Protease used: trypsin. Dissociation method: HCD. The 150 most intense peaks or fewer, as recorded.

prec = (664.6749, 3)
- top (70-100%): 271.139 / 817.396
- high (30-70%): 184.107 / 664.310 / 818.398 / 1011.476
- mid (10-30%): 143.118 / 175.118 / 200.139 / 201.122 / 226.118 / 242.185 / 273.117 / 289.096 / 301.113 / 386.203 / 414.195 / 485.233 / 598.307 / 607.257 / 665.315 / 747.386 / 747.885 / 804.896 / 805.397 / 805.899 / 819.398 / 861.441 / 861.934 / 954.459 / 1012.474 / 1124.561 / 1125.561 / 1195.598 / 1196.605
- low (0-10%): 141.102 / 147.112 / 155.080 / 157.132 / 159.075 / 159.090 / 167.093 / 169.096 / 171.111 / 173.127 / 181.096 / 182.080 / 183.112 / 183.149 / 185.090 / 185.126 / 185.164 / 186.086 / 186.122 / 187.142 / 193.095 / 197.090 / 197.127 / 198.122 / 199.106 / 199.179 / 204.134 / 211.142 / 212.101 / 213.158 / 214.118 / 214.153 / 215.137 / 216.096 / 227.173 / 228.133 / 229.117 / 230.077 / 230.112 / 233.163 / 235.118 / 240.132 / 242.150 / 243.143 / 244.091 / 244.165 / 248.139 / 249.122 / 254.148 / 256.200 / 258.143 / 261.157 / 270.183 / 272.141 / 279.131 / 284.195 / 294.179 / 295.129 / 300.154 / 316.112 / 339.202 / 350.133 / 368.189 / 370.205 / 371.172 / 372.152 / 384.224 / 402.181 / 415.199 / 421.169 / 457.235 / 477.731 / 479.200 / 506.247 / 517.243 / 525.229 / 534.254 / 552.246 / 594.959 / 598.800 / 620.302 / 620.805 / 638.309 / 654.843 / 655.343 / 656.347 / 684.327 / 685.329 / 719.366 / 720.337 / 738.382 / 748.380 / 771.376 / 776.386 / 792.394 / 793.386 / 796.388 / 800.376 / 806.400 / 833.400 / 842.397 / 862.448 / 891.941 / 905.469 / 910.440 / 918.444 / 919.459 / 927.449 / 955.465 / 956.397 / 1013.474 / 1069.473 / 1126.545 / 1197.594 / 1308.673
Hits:
* [+57.0215]-VNIDGGAIALGHPLGASGC[+57.0215]R [moderate]
Observed mass: 1991.003 Da
Fragment ions: 175.118 = y1, 479.200 = y4, 607.257 = y6, 720.337 = y7, 817.396 = y8, 954.459 = y9, 477.731 = y9 2+, 1011.476 = y10, 506.247 = y10 2+, 1124.561 = y11, 1195.598 = y12, 598.307 = y12 2+, 1308.673 = y13, 654.843 = y13 2+, 747.386 = y16 2+, 804.896 = y17 2+, 861.441 = y18 2+, 271.139 = b2, 384.224 = b3, 684.327 = b7, 295.129 = y6-H2O 2+, 800.376 = y8-NH3, 738.382 = y16-H2O 2+, 796.388 = y17-NH3 2+, 243.143 = a2, 143.118 = internal LG-CO, 157.132 = internal AI-CO, 159.075 = internal AS, 171.111 = internal LG, 183.149 = internal PL-CO, 185.126 = internal AI, 186.086 = internal GGA, 200.139 = internal NI-CO, 201.122 = internal ID-CO, 211.142 = internal PL, 216.096 = internal GAS, 228.133 = internal NI, 229.117 = internal ID, 230.077 = internal DGG, 235.118 = internal HP, 242.150 = internal GAI, 273.117 = internal GASG, 301.113 = internal DGGA, 339.202 = internal PLGA, 272.141 = b2 M+1, 655.343 = y13 2+ M+1, 747.885 = y16 2+ M+1, 748.380 = y16 2+ M+2, 805.397 = y17 2+ M+1, 805.899 = y17 2+ M+2, 806.400 = y17 2+ M+3, 818.398 = y8 M+1, 819.398 = y8 M+2, 955.465 = y9 M+1, 1012.474 = y10 M+1, 1013.474 = y10 M+2, 1125.561 = y11 M+1, 1196.605 = y12 M+1